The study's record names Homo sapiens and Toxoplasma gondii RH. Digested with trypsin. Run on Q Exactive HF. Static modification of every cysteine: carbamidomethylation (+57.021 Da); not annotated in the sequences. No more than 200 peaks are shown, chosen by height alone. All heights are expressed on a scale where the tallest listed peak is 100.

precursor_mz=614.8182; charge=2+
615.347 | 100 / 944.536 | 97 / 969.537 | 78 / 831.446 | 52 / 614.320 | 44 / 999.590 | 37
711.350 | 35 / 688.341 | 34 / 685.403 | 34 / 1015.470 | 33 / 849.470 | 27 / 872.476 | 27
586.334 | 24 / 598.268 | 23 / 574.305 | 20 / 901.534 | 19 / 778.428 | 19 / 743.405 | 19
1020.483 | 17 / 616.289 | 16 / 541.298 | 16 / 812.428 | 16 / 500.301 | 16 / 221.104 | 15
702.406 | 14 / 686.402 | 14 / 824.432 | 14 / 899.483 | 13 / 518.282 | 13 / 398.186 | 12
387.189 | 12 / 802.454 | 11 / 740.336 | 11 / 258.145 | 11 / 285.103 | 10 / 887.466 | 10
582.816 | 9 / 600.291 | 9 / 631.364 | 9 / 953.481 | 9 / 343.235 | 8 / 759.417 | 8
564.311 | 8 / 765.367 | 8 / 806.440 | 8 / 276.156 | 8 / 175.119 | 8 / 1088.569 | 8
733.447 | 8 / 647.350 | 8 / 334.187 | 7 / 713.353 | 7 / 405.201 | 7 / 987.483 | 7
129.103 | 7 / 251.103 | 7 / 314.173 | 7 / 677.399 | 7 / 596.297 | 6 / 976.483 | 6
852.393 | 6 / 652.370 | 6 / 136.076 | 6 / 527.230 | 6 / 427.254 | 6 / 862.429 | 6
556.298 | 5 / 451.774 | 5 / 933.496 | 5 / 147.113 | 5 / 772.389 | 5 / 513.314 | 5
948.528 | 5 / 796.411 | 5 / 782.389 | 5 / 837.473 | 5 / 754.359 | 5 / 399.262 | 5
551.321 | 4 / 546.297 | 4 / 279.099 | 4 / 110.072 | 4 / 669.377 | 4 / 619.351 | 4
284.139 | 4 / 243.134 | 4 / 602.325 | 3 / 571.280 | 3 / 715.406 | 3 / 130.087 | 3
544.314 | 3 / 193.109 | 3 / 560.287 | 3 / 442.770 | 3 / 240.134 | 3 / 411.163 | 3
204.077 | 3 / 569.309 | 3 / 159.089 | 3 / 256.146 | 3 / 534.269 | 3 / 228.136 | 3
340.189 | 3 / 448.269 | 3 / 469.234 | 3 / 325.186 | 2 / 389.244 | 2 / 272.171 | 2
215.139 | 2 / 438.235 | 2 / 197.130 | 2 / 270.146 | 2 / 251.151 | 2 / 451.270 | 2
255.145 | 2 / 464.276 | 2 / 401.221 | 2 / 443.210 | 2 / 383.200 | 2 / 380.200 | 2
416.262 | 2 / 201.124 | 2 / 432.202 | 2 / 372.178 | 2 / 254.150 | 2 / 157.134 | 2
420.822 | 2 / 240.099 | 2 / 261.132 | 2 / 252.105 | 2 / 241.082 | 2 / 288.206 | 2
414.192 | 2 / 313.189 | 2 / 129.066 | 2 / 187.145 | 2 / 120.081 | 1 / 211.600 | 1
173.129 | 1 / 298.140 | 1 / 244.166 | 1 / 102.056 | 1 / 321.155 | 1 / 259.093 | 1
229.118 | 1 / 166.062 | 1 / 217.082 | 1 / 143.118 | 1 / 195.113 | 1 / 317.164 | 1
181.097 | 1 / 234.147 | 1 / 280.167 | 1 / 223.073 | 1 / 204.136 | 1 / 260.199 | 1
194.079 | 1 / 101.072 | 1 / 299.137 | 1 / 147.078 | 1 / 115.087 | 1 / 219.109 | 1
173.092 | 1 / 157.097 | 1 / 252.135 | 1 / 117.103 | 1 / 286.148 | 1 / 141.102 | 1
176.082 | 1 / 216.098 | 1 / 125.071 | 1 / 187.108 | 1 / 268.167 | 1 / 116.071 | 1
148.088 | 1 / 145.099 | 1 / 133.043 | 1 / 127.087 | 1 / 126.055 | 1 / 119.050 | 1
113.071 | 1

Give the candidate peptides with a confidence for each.
M(ox)HLEALLEEK (99%)

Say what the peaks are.
147.113 = y1, 276.156 = y2, 405.201 = y3, 518.282 = y4, 631.364 = y5, 702.406 = y6, 831.446 = y7, 944.536 = y8, 541.298 = y9²⁺, 285.103 = b2, 398.186 = b3, 527.230 = b4, 598.268 = b5, 711.350 = b6, 824.432 = b7, 953.481 = b8, 129.103 = y1-H2O, 130.087 = y1-NH3, 258.145 = y2-H2O, 387.189 = y3-H2O, 221.104 = b2-CH4SO, 334.187 = b3-CH4SO, 534.269 = b5-CH4SO, 647.350 = b6-CH4SO, 582.816 = prec-CH4SO²⁺, 314.173 = internal-LEA, 372.178 = internal-LEE, 427.254 = internal-LEAL, 102.056 = imm E, 110.072 = imm H

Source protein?
DnaK family protein (BN1205_067845, V4ZFG5, Toxoplasma gondii), residues 391 to 400.

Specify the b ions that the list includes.
b2, b3, b4, b5, b6, b7 and b8.

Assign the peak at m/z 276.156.
m/z 276.156 represents y2, namely the last 2 residues (EK), charge 1+.